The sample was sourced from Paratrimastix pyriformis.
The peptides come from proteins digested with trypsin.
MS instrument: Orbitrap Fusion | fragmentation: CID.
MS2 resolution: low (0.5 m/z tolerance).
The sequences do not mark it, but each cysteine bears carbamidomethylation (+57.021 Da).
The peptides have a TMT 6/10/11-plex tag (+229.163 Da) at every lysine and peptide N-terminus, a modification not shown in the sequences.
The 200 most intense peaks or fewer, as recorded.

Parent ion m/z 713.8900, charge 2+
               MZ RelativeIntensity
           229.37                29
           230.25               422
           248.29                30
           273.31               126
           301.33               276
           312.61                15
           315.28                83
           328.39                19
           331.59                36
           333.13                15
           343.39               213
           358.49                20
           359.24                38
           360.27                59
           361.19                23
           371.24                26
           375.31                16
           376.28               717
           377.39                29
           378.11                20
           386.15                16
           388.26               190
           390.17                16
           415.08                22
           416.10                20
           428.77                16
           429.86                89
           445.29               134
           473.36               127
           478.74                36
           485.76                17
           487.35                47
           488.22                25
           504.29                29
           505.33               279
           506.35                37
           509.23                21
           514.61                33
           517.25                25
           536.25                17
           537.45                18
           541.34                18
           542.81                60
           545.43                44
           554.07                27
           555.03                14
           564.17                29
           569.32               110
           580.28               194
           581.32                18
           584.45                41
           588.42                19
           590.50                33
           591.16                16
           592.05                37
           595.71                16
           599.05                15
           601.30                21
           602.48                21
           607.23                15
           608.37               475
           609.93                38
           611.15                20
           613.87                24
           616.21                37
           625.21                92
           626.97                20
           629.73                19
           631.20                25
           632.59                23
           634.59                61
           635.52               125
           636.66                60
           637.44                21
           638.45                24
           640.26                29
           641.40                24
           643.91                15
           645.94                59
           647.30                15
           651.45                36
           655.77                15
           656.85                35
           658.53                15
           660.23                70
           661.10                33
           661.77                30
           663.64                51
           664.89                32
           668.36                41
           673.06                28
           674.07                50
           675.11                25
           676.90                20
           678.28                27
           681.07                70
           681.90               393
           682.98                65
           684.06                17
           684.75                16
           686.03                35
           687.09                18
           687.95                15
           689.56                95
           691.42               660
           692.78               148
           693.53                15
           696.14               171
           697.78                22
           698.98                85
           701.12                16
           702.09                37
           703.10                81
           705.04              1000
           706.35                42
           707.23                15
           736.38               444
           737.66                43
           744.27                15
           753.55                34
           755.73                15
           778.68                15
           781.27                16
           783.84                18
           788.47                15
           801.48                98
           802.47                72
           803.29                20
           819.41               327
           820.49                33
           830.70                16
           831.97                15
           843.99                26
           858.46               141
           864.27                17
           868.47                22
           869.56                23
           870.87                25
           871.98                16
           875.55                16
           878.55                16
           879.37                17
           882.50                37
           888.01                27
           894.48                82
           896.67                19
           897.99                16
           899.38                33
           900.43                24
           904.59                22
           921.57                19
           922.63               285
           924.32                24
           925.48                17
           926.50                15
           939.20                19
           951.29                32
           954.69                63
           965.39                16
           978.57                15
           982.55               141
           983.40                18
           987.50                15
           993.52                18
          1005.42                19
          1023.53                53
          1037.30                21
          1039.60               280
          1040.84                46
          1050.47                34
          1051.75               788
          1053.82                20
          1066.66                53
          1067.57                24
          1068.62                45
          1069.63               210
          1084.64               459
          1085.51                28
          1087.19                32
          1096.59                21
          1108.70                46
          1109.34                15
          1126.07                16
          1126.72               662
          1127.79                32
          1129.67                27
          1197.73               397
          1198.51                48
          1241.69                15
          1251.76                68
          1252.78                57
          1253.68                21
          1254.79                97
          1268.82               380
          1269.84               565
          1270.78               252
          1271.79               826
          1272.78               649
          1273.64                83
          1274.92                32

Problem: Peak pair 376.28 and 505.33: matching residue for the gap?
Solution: The residue mass of glutamate (E) is 129.04, which matches the gap of 129.05.

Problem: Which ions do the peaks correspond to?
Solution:
y1 +K: 376.28
y2 +E: 505.33
y3 +W: 691.42
y4 +Q: 819.41
y5 +Y: 982.55
y6 +G: 1039.60
y7 +S: 1126.72
b1 +A: 301.33
b2 +S: 388.26
b3 +G: 445.29
b4 +Y: 608.37
b5 +Q: 736.38
b6 +W: 922.63
y1-NH3: 359.24
y2-H2O: 487.35
y4-H2O: 801.48
a1: 273.31
a2: 360.27
a6: 894.48
precursor-H2O++: 705.04
y1 isotope: 377.39
y2 isotope: 506.35
y4 isotope: 820.49
y5 isotope: 983.40
y7 isotope: 1127.79

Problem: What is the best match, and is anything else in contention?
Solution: {"ASGYQWEK": 0.99}

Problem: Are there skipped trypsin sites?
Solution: Missed cleavages: none.